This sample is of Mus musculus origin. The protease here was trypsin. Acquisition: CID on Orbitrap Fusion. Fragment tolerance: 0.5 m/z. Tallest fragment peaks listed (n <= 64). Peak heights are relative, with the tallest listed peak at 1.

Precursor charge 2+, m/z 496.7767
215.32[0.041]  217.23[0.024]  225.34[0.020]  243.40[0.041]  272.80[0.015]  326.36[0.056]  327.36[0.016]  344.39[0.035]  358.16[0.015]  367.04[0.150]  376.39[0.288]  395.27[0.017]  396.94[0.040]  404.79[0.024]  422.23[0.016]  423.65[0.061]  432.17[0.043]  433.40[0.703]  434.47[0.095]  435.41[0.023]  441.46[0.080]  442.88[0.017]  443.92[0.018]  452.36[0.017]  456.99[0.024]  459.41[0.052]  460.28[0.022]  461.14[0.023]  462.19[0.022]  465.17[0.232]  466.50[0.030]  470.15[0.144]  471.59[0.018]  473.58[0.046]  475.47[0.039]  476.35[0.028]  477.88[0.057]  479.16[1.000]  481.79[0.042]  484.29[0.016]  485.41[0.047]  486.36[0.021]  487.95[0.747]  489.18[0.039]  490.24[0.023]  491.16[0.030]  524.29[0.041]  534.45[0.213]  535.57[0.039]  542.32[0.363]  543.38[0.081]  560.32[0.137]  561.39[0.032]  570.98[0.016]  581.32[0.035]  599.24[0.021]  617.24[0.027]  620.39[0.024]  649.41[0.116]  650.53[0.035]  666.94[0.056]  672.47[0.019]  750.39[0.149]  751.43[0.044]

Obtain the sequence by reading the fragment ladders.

The uncharged mass of the precursor at m/z 496.7767 (2+) is 991.539 Da.

y ions, from the C-terminus, starting at water plus a proton (19.018):
y1 376.39: +357.37 = K(+229.16)
y2 433.40: +57.01 = G
y3 534.45: +101.05 = T
y4 649.41: +114.96 = D
y5 750.39: +100.98 = T
Step from the last y ion to MH+: 242.16 = perhaps E + L/I, or N + Q (order unknown)

The b ladder begins at 1.007 (a proton) and is read from the N-terminus:
b 344.39: +343.38 = a stretch of undetermined residues
b 459.41: +115.02 = D
b 560.32: +100.91 = T
Delta mass, final b ion to full peptide (MH+ minus water): 414.22 = perhaps G + K(+229.16) (order unknown)

Combined: (242.16 Da)TDTGK[TMT6plex]. These steps give only the mass of each gap.

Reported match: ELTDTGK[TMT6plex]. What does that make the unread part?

242.16 Da is EL, whose residues add up to 242.127.
The whole peptide comes to 991.539 Da, against 991.539 measured.

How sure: 0.99
Assignments: 215.32 is a2; 326.36 is b3-H2O; 344.39 is b3; 367.04 is y5-H2O++; 376.39 is y1; 433.40 is y2; 434.47 is y2 13C; 459.41 is b4; 487.95 is parent-H2O++; 534.45 is y3; 535.57 is y3 13C; 542.32 is b5-H2O; 543.38 is b5-H2O 13C; 560.32 is b5; 561.39 is b5 13C; 649.41 is y4; 650.53 is y4 13C; 750.39 is y5; 751.43 is y5 13C